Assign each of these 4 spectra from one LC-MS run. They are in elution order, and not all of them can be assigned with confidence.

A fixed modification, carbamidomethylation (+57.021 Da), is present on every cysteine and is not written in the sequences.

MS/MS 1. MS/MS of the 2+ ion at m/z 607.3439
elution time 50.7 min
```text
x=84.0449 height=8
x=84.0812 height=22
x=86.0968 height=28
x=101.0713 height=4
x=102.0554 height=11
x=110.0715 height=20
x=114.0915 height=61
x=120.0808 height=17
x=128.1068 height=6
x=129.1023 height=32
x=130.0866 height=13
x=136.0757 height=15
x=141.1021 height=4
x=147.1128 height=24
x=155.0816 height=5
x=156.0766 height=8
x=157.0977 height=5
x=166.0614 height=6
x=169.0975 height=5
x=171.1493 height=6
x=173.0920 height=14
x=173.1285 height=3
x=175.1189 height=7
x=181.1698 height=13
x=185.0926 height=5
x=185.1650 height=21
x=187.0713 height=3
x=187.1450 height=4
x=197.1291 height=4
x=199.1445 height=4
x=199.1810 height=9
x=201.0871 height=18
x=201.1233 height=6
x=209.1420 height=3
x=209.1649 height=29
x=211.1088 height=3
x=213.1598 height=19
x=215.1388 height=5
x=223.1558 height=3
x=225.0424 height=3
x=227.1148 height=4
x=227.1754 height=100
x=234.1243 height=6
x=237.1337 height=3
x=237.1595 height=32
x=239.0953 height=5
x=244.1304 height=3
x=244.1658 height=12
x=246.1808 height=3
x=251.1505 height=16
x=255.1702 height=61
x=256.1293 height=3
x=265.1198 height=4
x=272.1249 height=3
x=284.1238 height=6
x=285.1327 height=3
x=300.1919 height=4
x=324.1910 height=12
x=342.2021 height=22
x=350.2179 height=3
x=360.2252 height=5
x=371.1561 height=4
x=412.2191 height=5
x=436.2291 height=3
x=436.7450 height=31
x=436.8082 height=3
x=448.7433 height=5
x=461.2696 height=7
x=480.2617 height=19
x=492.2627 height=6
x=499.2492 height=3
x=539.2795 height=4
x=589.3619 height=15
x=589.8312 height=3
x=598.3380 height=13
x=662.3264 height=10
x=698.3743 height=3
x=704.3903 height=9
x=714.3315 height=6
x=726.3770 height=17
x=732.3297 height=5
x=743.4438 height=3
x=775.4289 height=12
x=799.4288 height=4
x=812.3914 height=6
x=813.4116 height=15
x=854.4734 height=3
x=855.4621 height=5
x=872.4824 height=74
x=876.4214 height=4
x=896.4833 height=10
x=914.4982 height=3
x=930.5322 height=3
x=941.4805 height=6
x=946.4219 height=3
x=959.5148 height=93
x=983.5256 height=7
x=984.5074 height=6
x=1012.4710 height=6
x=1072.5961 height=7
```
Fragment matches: {"a2": 227.1754, "y9": 959.5148, "y8": 872.4824, "a1": 114.0915, "b2": 255.1702, "y1-H2O": 129.1023, "b2-H2O": 237.1595, "y8(2+)": 436.7450, "Imm-L/I": 86.0968, "y1": 147.1128, "b3": 342.2021, "Imm-K-NH3": 84.0812, "y9(2+)": 480.2617, "y5": 589.3619, "y1-NH3": 130.0866, "prec-H2O(2+)": 598.3380, "b3-H2O": 324.1910, "y7": 775.4289, "y6": 704.3903, "y4": 461.2696, "y10": 1072.5961, "int. LS": 201.1233, "int. PAD": 284.1238, "int. SP-CO": 157.0977, "int. SP": 185.0926, "int. PA": 169.0975, "y8-NH3": 855.4621, "int. PADK": 412.2191, "y3": 360.2252, "int. SPAD": 371.1561, "int. PA-CO": 141.1021, "int. DK": 244.1304, "int. LS-CO": 173.1285, "int. SPA": 256.1293, "y2": 246.1808, "int. AD": 187.0713}
What it could be: {"[Acetyl]-VLSPADKTNVK": "99%"}
Molecular formula: C53H92N14O18 | Precursor error: +1.5 ppm | Share of listed intensity explained: 61% | Observed mass: 1212.673 Da

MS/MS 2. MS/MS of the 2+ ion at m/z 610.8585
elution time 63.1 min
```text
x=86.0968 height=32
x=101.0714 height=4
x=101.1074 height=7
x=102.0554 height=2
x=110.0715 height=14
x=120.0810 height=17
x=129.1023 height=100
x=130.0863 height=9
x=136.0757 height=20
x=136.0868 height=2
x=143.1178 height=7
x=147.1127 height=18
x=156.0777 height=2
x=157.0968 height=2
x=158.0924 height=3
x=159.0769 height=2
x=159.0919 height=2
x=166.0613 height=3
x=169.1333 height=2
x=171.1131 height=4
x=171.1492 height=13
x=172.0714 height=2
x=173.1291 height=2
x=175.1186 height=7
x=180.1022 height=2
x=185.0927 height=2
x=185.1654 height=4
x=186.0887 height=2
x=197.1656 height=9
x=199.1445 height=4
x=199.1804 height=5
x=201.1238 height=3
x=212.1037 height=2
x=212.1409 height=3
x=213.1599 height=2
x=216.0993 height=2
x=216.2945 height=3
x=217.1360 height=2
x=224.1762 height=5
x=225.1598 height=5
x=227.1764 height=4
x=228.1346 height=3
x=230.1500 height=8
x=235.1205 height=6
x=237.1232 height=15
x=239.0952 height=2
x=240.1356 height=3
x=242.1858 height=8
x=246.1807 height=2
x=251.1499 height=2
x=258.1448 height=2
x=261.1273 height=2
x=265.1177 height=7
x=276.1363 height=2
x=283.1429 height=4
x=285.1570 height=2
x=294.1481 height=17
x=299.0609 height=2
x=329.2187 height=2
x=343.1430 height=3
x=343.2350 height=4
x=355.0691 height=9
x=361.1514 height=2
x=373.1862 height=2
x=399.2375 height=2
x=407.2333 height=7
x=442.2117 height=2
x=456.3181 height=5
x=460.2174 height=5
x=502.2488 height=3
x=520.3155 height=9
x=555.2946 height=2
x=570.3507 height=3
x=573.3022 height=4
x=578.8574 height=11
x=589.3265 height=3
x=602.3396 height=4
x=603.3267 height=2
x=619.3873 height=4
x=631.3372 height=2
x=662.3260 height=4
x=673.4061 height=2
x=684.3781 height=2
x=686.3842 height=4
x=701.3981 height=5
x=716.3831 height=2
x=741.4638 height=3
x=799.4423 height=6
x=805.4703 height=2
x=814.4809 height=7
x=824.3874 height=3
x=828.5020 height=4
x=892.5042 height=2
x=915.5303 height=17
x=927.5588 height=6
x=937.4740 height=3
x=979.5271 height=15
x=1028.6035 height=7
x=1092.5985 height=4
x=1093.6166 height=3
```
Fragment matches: {"y1-H2O": 129.1023, "Imm-L/I": 86.0968, "y1": 147.1127, "y2": 294.1481, "y8-CH4SO": 915.5303, "y8": 979.5271, "prec-CH4SO(2+)": 578.8574, "y1-NH3": 130.0863, "y4": 520.3155, "b2": 242.1858, "y2-CH4SO": 230.1500, "y3": 407.2333, "b7": 814.4809, "a1": 101.1074, "b8": 927.5588, "b6": 701.3981, "int. SSWV": 460.2174, "y4-CH4SO": 456.3181, "b2-NH3": 225.1598, "b2-H2O": 224.1762, "y5": 619.3873, "y9": 1092.5985, "y3-CH4SO": 343.2350, "y7-CH4SO": 828.5020, "y6-CH4SO": 741.4638, "int. SSW-H2O": 343.1430, "Imm-W": 159.0919, "y7": 892.5042, "y6": 805.4703, "b6-NH3": 684.3781, "int. SWV": 373.1862, "y2-H2O": 276.1363, "b7-NH3(2+)": 399.2375, "int. SSW": 361.1514, "b3": 329.2187, "a6": 673.4061}
What it could be: {"KLSSWVLLM[Oxidation]K": "99%"}
Molecular formula: C57H97N13O14S | Precursor error: +2.1 ppm | Share of listed intensity explained: 56% | Observed mass: 1219.702 Da

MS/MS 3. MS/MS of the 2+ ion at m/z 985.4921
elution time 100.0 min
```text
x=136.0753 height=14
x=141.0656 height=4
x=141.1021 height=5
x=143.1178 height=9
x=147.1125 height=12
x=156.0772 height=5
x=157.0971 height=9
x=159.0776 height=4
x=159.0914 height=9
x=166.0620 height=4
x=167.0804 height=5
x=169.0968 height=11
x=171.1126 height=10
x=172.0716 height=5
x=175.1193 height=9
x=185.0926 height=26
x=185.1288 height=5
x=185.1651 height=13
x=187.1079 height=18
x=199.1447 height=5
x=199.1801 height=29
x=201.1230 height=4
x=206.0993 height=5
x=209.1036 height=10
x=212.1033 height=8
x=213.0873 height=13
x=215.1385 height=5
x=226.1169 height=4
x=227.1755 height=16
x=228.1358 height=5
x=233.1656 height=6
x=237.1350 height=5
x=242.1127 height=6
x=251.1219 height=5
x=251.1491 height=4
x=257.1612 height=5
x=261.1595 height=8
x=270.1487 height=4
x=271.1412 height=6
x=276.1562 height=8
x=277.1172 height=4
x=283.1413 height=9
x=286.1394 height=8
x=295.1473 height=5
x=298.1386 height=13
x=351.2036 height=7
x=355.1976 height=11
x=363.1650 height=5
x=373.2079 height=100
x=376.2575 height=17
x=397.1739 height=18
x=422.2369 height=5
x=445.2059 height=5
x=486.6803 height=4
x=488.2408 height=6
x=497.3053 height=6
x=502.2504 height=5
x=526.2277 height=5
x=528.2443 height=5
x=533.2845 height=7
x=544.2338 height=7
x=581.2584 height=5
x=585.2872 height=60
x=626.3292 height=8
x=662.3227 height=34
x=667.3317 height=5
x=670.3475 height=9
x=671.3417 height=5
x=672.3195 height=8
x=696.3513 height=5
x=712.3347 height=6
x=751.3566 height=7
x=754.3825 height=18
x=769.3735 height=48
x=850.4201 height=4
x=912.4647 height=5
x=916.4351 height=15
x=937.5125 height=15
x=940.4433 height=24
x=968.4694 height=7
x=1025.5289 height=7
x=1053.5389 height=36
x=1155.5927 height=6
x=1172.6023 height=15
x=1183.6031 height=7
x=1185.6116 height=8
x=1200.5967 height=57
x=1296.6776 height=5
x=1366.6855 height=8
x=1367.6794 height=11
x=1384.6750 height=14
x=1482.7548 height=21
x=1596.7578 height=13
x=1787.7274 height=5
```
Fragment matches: no ion series assigned
What it could be: no confident match
Observed mass: 1968.970 Da

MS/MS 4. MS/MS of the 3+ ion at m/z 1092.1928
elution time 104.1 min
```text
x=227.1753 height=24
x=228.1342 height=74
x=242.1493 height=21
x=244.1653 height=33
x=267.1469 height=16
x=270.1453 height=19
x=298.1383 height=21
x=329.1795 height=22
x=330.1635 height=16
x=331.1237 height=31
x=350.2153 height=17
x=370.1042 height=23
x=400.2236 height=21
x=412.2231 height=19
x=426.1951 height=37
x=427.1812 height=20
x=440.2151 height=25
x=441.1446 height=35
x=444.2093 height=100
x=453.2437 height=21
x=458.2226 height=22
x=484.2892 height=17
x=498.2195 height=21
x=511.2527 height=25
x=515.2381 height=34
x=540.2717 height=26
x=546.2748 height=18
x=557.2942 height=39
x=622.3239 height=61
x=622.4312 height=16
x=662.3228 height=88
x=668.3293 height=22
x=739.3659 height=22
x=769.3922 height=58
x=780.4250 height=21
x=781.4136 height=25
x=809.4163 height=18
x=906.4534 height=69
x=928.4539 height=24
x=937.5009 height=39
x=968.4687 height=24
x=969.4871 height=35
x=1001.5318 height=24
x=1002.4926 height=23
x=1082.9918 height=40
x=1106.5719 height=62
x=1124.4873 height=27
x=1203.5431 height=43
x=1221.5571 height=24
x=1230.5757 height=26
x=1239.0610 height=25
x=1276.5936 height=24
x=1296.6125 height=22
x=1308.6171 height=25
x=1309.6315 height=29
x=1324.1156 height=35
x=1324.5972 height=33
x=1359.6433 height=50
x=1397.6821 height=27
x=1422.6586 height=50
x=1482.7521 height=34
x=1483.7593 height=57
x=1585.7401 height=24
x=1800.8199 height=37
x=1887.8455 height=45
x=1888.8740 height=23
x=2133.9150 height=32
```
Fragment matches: no ion series assigned
What it could be: not identified
Observed mass: 3273.557 Da

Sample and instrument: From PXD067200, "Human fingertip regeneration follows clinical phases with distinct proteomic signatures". This one is from Homo sapiens. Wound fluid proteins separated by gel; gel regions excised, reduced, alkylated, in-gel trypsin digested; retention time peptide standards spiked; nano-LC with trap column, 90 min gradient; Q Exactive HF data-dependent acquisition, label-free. The sample: material: wound fluid; clinical group: fingertip amputation wound; treatment: silicone finger cap. Digestion of the proteins employed trypsin. Instrument of acquisition: Q Exactive HF.